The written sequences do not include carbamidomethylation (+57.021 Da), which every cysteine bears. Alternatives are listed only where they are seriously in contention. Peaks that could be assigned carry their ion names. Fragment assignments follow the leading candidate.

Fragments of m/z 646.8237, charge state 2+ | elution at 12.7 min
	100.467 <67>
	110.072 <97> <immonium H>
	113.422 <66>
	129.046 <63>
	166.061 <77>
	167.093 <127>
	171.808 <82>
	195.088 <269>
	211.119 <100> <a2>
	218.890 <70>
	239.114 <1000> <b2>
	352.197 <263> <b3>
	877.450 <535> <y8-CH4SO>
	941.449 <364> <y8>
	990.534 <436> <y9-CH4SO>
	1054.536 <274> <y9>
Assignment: THIGM(+15.99)SVQTFR, probability 0.60; else anything else, probability 0.40
Observed mass: 1291.633 Da

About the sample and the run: Taxonomy: Mus musculus. Recorded for this sample: strain: NIH3T3; material: cell lysate; extract: biotinylated 20(S)-hydroxycholesterol probe pulldown. Enzyme used for proteolysis: trypsin. The experiment used HCD for fragmentation.